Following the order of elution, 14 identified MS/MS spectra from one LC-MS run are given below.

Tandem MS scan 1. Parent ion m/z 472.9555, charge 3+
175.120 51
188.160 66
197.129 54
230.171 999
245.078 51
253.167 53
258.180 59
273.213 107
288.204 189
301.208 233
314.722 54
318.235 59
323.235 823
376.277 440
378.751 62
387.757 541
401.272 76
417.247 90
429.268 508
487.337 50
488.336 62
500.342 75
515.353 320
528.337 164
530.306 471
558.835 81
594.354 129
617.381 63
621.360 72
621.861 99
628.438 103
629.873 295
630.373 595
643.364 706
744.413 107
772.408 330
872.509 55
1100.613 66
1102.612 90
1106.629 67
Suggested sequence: [TMT6plex]-AQVDEIRK[TMT6plex]
Confidence in the match: 99%
Interpreted peaks:
ion	m/z
tag ion	230.17
y3^2+	323.24
b4	643.36
y4^2+	387.76
b2	429.27
y1	376.28
b5	772.41
y2-NH3	515.35
b1	301.21
b3	528.34
a1	273.21
a5	744.41
y3-NH3	628.44
y7^2+	558.84
a2	401.27
a3	500.34
y4-H2O^2+	378.75
y2-NH3^2+	258.18
y5-NH3	872.51
y3-NH3^2+	314.72
internal-DE	245.08

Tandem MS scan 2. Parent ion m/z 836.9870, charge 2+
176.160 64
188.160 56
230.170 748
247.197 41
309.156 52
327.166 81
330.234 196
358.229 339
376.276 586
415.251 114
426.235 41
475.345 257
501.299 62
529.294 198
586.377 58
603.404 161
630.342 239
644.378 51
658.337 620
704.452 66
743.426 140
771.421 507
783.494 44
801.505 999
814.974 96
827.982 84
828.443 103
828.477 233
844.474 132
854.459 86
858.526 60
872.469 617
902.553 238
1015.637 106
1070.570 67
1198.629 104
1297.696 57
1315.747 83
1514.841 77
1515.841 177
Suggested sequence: [TMT6plex]-QGNELTPTQVK[TMT6plex]
Confidence in the match: 99%
Interpreted peaks:
ion	m/z
y5	801.51
tag ion	230.17
b4	658.34
b6	872.47
y1	376.28
b5	771.42
b1	358.23
y2	475.35
a4	630.34
y6	902.55
precursor-NH3^2+	828.48
b3	529.29
a1	330.23
y3	603.40
a5	743.43
a6	844.47
b2	415.25
y7	1015.64
b9	1198.63
b6-H2O	854.46
precursor-H2O^2+	827.98
y10	1315.75
internal-PTQ	327.17
b8	1070.57
y4	704.45
a3	501.30
y3-NH3	586.38
b10	1297.70
internal-PTQ-H2O	309.16
y5-H2O	783.49
internal-PTQV	426.24

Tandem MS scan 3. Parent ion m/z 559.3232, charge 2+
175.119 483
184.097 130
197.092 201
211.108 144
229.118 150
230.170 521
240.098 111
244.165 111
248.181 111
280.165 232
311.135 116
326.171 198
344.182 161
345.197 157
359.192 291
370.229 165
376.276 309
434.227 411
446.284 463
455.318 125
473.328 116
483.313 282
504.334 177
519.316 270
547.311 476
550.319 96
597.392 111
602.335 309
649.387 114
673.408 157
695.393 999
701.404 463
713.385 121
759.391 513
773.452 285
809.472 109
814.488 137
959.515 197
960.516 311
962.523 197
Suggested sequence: [TMT6plex]-DLSGVIER
Confidence in the match: 99%
Interpreted peaks:
ion	m/z
tag ion	230.17
y1	175.12
b5	701.40
b4	602.34
y7	773.45
b1	345.20
a5	673.41
b6	814.49
precursor-H2O^2+	550.32

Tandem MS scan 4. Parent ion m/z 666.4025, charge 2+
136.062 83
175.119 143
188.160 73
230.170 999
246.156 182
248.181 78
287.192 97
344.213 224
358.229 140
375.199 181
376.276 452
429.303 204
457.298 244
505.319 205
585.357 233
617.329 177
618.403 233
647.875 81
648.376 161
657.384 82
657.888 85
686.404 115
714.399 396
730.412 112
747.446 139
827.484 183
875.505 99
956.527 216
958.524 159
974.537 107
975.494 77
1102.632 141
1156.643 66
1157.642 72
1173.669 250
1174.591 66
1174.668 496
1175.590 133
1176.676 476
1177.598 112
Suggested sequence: [TMT6plex]-GGLQELEK[TMT6plex]
Confidence in the match: 99%
Interpreted peaks:
ion	m/z
tag ion	230.17
y1	376.28
b5	714.40
b3	457.30
y3	618.40
b4	585.36
b2	344.21
b7	956.53
y2	505.32
a3	429.30
b6	827.48
y4	747.45
a5	686.40
y4-NH3	730.41
y5	875.51
b1	287.19
precursor-NH3^2+	657.89

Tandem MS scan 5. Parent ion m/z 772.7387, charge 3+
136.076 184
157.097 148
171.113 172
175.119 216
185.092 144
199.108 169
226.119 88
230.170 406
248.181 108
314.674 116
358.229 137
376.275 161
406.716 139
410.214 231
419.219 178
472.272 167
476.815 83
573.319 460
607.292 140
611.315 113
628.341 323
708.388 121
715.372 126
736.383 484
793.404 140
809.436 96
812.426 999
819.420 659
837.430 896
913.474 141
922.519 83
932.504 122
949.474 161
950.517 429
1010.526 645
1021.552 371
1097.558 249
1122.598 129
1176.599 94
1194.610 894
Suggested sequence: [TMT6plex]-QNTYTLATPSPTPSPQVER
Confidence in the match: 99%
Interpreted peaks:
ion	m/z
y7	812.43
b5	837.43
y11	1194.61
b5-H2O	819.42
y9	1010.53
b4	736.38
b3	573.32
b6	950.52
tag ion	230.17
b7	1021.55
y5	628.34
y10	1097.56
y1	175.12
imm(Y)	136.08
internal-TP-CO	171.11
internal-TP	199.11
b2	472.27
internal-PS-CO	157.10
internal-PS	185.09
y8	913.47
y7^2+	406.72
b1	358.23
b8	1122.60
y6	715.37
b6-H2O	932.50
a4	708.39
y5^2+	314.67
y5-NH3	611.32
a5	809.44
y11-H2O	1176.60
internal-PQ	226.12
a6	922.52

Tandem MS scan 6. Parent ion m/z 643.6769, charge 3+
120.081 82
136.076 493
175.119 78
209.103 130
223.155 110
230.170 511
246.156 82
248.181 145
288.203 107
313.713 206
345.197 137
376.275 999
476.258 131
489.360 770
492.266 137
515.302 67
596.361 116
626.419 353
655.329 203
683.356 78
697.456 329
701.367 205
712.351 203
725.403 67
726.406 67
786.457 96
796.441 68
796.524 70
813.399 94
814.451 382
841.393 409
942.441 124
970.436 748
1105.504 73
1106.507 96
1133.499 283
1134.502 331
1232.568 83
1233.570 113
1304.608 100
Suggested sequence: [TMT6plex]-DFYGEEYVAHIK[TMT6plex]
Confidence in the match: 99%
Interpreted peaks:
ion	m/z
y1	376.28
y2	489.36
b6	970.44
tag ion	230.17
imm(Y)	136.08
b5	841.39
y3	626.42
b7 13C	1134.50
y4	697.46
b7	1133.50
y3^2+	313.71
b4	712.35
b3	655.33
b1	345.20
b2	492.27
internal-AH	209.10
a6	942.44
b8 13C	1233.57
a7 13C	1106.51
a5	813.40
b8	1232.57
imm(F)	120.08
a7	1105.50
y5	796.52

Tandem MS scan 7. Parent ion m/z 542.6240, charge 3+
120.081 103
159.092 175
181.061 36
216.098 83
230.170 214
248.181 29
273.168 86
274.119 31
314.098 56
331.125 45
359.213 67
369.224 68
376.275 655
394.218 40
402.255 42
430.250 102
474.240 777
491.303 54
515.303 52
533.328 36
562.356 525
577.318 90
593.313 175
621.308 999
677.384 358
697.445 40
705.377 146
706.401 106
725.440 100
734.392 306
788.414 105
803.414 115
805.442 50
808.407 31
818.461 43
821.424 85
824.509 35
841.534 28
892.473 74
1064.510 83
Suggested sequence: [TMT6plex]-EDFISQDWK[TMT6plex]
Confidence in the match: 99%
Interpreted peaks:
ion	m/z
b3	621.31
b2	474.24
y1	376.28
y2	562.36
y3	677.38
b4	734.39
tag ion	230.17
imm(W)	159.09
a3	593.31
b5-H2O	803.41
a4	706.40
y4-NH3	788.41
imm(F)	120.08
y2-NH3^2+	273.17
b5	821.42
internal-SQ	216.10
b7	1064.51
y5	892.47
b1	359.21
y4	805.44
internal-SQD	331.13
y4-H2O^2+	394.22

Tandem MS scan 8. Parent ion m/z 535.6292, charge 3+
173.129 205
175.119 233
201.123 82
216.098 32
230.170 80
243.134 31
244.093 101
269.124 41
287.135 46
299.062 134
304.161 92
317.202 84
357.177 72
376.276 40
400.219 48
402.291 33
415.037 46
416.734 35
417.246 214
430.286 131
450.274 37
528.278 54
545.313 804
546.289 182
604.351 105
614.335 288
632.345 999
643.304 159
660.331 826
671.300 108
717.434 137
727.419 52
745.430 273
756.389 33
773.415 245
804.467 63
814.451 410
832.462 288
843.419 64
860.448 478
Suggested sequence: [TMT6plex]-SLDSLSINELER
Confidence in the match: 99%
Interpreted peaks:
ion	m/z
b4	632.35
y5	660.33
b3	545.31
y7	860.45
b6-H2O	814.45
b4-H2O	614.34
b6	832.46
b5	745.43
y6	773.42
y1	175.12
y3	417.25
internal-SL-CO	173.13
y4	546.29
y5-NH3	643.30
a5	717.43
b2	430.29
a4	604.35
internal-NE	244.09
y2	304.16
b1	317.20
internal-SL	201.12
tag ion	230.17
internal-INE	357.18
y7-NH3	843.42
a6	804.47
y4-H2O	528.28
b5-H2O	727.42
y3-NH3	400.22
y2-NH3	287.14
a2	402.29
y6-NH3	756.39
internal-NE-CO	216.10
internal-EL	243.13

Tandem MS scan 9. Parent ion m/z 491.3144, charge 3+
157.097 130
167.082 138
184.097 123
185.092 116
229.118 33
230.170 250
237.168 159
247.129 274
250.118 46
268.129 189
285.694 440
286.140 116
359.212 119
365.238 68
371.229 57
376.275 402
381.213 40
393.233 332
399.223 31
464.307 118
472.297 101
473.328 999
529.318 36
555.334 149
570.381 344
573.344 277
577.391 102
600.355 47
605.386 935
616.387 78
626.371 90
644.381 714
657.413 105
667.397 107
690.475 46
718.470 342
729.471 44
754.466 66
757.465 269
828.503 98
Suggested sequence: [TMT6plex]-YVIIPSPPK[TMT6plex]
Confidence in the match: 99%
Interpreted peaks:
ion	m/z
y2	473.33
b3	605.39
y3^2+	285.69
y1	376.28
y3	570.38
b4	718.47
b1	393.23
tag ion	230.17
y2^2+	237.17
internal-PS-H2O	167.08
internal-PS-CO	157.10
a2	464.31
internal-PS	185.09
y4	657.41
a3	577.39
a1	365.24
y5	754.47
a4	690.48

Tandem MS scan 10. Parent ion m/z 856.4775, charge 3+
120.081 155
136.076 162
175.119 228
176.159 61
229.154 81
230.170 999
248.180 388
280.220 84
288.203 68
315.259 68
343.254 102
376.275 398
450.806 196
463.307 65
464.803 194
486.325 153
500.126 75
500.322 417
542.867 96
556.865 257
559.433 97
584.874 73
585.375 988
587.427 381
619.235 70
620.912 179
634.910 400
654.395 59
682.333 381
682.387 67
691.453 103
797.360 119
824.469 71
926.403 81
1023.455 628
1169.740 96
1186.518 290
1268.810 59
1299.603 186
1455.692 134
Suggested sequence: [TMT6plex]-K[TMT6plex]PPFALGVIYPEDNYVMR
Confidence in the match: 99%
Interpreted peaks:
ion	m/z
tag ion	230.17
b7^2+	585.38
y8	1023.46
b5^2+	500.32
b8^2+	634.91
y5	682.33
b1	587.43
y9	1186.52
b6^2+	556.87
y1	175.12
b4^2+	464.80
y10	1299.60
imm(Y)	136.08
imm(F)	120.08
y12	1455.69
y6	797.36
b9^2+	691.45
a1	559.43
b7	1169.74
y7	926.40
internal-PEDNY	619.24
b8	1268.81

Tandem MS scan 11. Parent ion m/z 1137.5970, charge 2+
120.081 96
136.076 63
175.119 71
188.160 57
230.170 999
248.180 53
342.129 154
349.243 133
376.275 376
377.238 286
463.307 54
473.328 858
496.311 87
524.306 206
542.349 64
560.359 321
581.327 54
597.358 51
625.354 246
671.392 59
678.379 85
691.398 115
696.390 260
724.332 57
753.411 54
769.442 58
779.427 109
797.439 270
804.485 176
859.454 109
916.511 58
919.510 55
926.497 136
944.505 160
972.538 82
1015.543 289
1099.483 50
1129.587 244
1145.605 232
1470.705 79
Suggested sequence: [TMT6plex]-FFTATFANPEDLMSPK[TMT6plex]
Confidence in the match: 99%
Interpreted peaks:
ion	m/z
tag ion	230.17
y2	473.33
y1	376.28
y3	560.36
b7	1015.54
b1	377.24
b5	797.44
b4	696.39
b3	625.35
b8	1129.59
y8	1145.61
b2	524.31
y5	804.49
b6	944.51
internal-PED	342.13
b6-H2O	926.50
a1	349.24
y4	691.40
b5-H2O	779.43
imm(F)	120.08
a2	496.31
b4-H2O	678.38
b11	1470.71
y3-H2O	542.35
a6	916.51
a5	769.44
y6	919.51
a3	597.36

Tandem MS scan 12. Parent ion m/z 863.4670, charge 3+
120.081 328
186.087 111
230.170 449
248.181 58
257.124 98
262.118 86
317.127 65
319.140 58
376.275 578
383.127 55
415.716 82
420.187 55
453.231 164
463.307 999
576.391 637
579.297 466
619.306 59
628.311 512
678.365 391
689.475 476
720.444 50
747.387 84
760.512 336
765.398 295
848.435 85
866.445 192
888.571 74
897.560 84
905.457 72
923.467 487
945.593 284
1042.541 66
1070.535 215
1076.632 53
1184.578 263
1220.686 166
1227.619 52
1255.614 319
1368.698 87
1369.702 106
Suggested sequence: [TMT6plex]-FSDVSTGFNAIGSMGQALISK[TMT6plex]
Confidence in the match: 99%
Interpreted peaks:
ion	m/z
y2	463.31
y3	576.39
y1	376.28
b7	923.47
y4	689.48
b3	579.30
tag ion	230.17
b4	678.37
y5	760.51
imm(F)	120.08
b10	1255.61
b5	765.40
y7	945.59
b9	1184.58
b8	1070.54
b6	866.45
y10	1220.69
internal-NA	186.09
b11 13C	1369.70
internal-GQA	257.12
b11	1368.70
internal-FN	262.12
b6-H2O	848.44
b5-H2O	747.39
y6	888.57
b7-H2O	905.46
a8	1042.54
internal-MGQ	317.13
internal-GFN	319.14
internal-TGFN	420.19
y8	1076.63
a10	1227.62

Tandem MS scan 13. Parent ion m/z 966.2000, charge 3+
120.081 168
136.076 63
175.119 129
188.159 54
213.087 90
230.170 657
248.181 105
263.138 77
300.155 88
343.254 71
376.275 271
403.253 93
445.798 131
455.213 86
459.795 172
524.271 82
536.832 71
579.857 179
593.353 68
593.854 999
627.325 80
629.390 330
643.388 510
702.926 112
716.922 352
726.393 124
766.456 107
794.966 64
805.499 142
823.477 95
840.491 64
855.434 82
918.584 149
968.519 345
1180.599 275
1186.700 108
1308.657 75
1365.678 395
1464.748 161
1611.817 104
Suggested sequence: [TMT6plex]-SMK[TMT6plex]LPGNVFVGGAPDLEVFTGFR
Confidence in the match: 99%
Interpreted peaks:
ion	m/z
b7^2+	593.85
tag ion	230.17
b8^2+	643.39
y13	1365.68
b9^2+	716.92
y8	968.52
y10	1180.60
b4^2+	459.80
imm(F)	120.08
y14	1464.75
b4	918.58
b3	805.50
y1	175.12
y6	726.39
b7	1186.70
b10^2+	766.46
y15	1611.82
b12^2+	823.48
b3^2+	403.25
internal-PD	213.09
internal-PDLE	455.21
y7	855.43
y5	627.33
y12	1308.66
b6^2+	536.83
b11^2+	794.97

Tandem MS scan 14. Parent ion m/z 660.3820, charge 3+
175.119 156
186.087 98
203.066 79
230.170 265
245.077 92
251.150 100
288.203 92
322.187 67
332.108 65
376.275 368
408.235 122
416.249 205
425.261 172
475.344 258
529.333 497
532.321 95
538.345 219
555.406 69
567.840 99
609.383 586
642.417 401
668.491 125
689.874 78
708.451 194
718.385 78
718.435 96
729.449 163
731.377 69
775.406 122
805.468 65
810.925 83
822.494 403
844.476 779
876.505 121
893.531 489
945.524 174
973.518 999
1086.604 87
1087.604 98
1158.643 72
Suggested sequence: [TMT6plex]-WLLSDEIANVALHLR
Confidence in the match: 99%
Interpreted peaks:
ion	m/z
b6	973.52
b5	844.48
y5	609.38
b2	529.33
y8	893.53
y7	822.49
b3	642.42
tag ion	230.17
y4	538.35
b1	416.25
y6	708.45
a6	945.52
y3	425.26
b4	729.45
y1	175.12
y3-NH3	408.24
y8-NH3	876.51
internal-LH	251.15
b7 13C	1087.60
internal-AN	186.09
internal-DE	245.08
y2	288.20
b7	1086.60
internal-SD	203.07
internal-ALH	322.19
y7-NH3	805.47
internal-SDE	332.11

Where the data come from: Taxon: Drosophila melanogaster. The study asks how the skeletal muscle proteome of Drosophila changes with age, as part of work on the ubiquitin-conjugating enzyme UBE2D/eff in proteostasis. Thoraces from young (1-week) and old (8-week) male w1118 flies (5 biological replicates each) were TMT-labelled, pooled and fractionated, so every run holds all samples. Sample details: run type: fraction series; strain: w1118; material: thorax (skeletal muscle), male; mixed conditions: age 1 week and 8 weeks; fraction: 13. Peptides were generated by digestion with trypsin. Instrument and fragmentation method: Orbitrap Fusion, HCD.